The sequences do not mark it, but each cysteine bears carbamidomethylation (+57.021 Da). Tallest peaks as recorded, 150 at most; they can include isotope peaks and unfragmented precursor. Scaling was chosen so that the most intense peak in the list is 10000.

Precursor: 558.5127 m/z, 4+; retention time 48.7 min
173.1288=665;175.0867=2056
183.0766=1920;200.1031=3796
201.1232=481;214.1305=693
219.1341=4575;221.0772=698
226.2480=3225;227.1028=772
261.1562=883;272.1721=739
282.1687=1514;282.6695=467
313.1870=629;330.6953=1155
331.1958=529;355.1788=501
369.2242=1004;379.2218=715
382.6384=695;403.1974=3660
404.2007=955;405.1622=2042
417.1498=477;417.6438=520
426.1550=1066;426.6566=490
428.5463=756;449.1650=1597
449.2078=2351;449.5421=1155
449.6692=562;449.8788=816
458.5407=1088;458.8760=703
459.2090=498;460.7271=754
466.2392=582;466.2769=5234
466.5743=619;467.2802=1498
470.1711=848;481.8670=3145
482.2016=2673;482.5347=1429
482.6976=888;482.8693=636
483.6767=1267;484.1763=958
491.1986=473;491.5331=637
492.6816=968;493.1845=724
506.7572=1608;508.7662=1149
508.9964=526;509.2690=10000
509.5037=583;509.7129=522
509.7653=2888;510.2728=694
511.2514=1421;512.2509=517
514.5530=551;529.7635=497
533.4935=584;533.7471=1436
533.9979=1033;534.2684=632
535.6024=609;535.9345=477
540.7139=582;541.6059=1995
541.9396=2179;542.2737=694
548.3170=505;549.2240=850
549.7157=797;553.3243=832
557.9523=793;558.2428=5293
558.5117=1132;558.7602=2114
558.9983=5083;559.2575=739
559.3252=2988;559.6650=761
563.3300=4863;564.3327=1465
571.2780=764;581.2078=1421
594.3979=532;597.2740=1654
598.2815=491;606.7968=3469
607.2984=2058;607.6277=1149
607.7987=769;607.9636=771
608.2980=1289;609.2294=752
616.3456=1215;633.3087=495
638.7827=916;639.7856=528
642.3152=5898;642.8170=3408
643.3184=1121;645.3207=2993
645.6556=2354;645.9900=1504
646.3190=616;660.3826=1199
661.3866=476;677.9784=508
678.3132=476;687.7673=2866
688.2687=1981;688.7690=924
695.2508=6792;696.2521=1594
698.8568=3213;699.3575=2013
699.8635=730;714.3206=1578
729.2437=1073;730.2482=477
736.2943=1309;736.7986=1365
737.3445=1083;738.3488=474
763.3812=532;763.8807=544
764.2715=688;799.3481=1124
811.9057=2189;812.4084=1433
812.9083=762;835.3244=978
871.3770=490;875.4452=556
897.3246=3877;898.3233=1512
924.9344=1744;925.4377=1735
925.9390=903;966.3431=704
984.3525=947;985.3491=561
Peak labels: 261.1562 y2, 875.4452 y7, 506.7572 y8^2, 571.2780 y9^2, 606.7968 y10^2, 642.3152 y11^2, 428.5463 y11^3, 698.8568 y12^2, 466.2392 y12^3, 763.3812 y13^2, 811.9057 y14^2, 541.6059 y14^3, 677.9784 y17^3, 200.1031 b2, 313.1870 b3, 609.2294 b5, 835.3244 b7, 633.3087 y11-H2O^2, 183.0766 b2-NH3, 511.2514 b5-H3PO4, 737.3445 b7-H3PO4, 558.5117 p^4, 466.5743 y12^3 isotope, 512.2509 b5-H3PO4 isotope, 541.9396 y14^3 isotope, 542.2737 y14^3 2nd isotope, 558.7602 p^4 isotope, 607.2984 y10^2 isotope, 607.7987 y10^2 2nd isotope, 642.8170 y11^2 isotope, 643.3184 y11^2 2nd isotope, 678.3132 y17^3 isotope, 699.3575 y12^2 isotope, 699.8635 y12^2 2nd isotope, 738.3488 b7-H3PO4 isotope, 763.8807 y13^2 isotope, 812.4084 y14^2 isotope, 812.9083 y14^2 2nd isotope
Peptide: AQIS[Phospho]EPELAAEHEEVKENK
Certainty: 99%
Mods: phosphorylation on S4
Theoretical neutral mass: 2230.0155 Da
Mass error: +2.8 ppm
Explained intensity: 25%
Bonds covered: 11 of 18
Neutral mass: 2230.022 Da
Stretches of unproven order: A1-Q2, S4-E5, E13-E17, N18-K19

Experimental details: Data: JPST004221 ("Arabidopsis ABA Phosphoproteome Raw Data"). The sample under study is from Arabidopsis thaliana. Sample conditions: strain: Col-0; genotype: wild type; material: shoot; treatment: abscisic acid (ABA); dose: 50 µM; time: 90 min; extract: phosphopeptide enrichment (HAMMOC). Digestion protease: trypsin. Recorded with HCD fragmentation (instrument: Q Exactive).